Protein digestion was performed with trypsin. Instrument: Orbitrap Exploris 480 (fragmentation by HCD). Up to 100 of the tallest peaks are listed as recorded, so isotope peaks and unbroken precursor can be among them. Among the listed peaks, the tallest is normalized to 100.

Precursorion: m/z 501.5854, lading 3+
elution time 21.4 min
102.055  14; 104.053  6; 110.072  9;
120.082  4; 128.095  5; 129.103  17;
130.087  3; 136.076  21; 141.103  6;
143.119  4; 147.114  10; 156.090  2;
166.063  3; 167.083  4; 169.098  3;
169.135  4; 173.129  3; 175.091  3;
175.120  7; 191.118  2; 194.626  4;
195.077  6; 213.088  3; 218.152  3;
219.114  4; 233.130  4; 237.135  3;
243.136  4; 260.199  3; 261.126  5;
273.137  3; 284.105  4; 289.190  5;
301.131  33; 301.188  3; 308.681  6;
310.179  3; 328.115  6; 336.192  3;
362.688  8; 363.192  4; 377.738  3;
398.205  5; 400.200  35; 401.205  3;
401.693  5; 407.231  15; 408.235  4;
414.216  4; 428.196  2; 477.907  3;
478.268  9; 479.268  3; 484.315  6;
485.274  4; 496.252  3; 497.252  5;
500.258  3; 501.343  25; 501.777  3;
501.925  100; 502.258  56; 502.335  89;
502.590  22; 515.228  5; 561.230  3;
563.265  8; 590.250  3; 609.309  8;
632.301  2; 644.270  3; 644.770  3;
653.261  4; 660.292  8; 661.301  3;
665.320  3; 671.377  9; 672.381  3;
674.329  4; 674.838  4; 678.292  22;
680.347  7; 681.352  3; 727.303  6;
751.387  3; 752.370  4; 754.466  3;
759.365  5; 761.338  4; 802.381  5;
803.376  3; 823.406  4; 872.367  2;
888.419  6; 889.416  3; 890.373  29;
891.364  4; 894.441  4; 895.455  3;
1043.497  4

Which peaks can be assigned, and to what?
147.114 = y1+ +K; 310.179 = y2+ +Y; 407.231 = y3+ +P; 478.268 = y4+ +A; 609.309 = y5+ +M; 680.347 = y6+ +A; 751.387 = y7+ +A; 1043.497 = y9+ +EY; 477.907 = y12+++ +PYK; 169.098 = b2+ +AP; 752.370 = b6+; 823.406 = b7+ +A; 894.441 = b8+ +A; 129.103 = y1-H2O+; 130.087 = y1-NH3+; 141.103 = a2+; 102.055 = immonium E; 104.053 = immonium M; 136.076 = immonium Y; 408.235 = y3+ M+1; 479.268 = y4+ M+1; 681.352 = y6+ M+1

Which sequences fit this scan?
{"APYKEYAAMAPYK": 0.99}